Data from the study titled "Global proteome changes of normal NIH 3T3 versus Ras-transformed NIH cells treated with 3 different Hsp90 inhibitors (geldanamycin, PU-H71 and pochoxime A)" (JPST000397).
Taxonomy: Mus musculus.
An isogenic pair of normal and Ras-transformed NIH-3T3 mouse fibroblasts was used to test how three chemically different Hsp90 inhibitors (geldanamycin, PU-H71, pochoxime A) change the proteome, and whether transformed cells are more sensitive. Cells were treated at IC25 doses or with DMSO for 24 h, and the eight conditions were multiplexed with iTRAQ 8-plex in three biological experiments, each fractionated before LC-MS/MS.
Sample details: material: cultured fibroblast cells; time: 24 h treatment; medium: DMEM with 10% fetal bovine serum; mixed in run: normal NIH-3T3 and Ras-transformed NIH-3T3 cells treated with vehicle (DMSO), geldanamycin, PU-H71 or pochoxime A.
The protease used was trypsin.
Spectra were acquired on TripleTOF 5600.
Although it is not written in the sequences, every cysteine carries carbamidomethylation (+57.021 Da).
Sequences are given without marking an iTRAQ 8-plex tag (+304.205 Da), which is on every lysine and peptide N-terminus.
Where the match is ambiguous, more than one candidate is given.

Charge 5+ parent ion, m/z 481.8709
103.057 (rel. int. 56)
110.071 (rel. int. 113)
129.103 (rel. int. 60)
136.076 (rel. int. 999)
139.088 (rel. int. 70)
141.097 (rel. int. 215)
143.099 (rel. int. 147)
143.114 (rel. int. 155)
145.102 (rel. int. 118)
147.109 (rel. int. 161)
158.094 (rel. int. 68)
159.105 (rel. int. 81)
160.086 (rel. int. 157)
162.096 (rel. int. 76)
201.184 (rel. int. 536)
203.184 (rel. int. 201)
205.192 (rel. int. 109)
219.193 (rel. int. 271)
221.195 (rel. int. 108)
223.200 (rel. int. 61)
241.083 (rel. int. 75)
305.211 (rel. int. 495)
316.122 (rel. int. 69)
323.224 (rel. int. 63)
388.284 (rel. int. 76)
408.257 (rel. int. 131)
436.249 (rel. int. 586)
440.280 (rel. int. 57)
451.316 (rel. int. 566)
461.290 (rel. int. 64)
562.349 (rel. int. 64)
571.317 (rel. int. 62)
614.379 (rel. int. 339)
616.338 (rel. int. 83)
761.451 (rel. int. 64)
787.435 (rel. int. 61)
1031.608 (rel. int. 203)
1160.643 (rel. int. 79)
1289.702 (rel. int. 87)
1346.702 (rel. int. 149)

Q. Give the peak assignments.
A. y1 +K = 451.316, y2 +Y = 614.379, y3 +F = 761.451, b1 +M = 436.249, b3 +YK = 1031.608, b4 +E = 1160.643, b5 +E = 1289.702, b6 +G = 1346.702, b8++ +LN = 787.435, a1 = 408.257, a2 = 571.317, int. KE = 562.349, immonium Y = 136.076, intact tag = 305.211

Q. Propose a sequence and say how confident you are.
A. MYKEEGLNAFYK
Reliability: 99%

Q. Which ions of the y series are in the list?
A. y1, y2 and y3.